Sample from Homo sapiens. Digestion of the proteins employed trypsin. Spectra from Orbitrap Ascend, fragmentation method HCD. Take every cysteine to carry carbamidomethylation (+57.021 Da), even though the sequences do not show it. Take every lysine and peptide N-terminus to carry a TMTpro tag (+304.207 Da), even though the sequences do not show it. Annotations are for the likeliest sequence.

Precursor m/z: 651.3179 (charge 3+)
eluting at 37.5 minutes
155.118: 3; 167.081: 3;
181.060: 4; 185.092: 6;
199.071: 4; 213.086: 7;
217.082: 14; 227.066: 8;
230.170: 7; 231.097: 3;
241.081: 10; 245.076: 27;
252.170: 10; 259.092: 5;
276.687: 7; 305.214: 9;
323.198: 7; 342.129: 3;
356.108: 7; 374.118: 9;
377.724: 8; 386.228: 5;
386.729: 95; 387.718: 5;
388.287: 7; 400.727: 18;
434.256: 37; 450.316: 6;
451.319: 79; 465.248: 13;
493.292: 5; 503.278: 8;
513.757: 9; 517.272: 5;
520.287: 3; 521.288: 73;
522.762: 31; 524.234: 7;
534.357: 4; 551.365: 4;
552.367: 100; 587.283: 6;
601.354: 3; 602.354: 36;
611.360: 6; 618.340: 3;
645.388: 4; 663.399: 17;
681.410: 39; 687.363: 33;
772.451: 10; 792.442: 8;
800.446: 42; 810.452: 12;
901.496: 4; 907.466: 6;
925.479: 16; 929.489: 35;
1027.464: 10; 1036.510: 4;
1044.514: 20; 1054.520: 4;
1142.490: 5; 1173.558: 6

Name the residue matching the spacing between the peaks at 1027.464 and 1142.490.
Measured gap 115.026 versus residue mass 115.027: a match to aspartate (D).

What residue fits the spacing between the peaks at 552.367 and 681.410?
The spacing of 129.043 matches glutamate (E), whose residue mass is 129.043.

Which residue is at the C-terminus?
Residue: lysine (K).

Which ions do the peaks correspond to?
mz,ion
552.367,y2
451.319,y1
521.288,b2
800.446,b5-98
681.410,y3
434.256,b1
929.489,b6-98
687.363,b4-98
245.076,internal ED
1044.514,b7-98
663.399,y3-18
925.479,y5
217.082,internal ED-28
810.452,y4
241.081,internal EE-18
1027.464,b6
305.214,tag ion
374.118,internal EDE
503.278,b2-18
792.442,y4-18
227.066,internal ED-18
356.108,internal EDE-18
276.687,y2(2+)
213.086,internal ET-18
1173.558,b8-98
907.466,y5-18
185.092,internal SP
259.092,internal EE
1142.490,b7
493.292,a2
1054.520,y6
534.357,y2-18
1036.510,y6-18
167.081,internal SP-18
618.340,b3
231.097,internal ET

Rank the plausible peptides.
{"ESPS[+79.9663]LEDEETK": "very strong, 99%"}

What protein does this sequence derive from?
Remodeling and spacing factor 1 (RSF1, Q96T23), residues 226 to 236.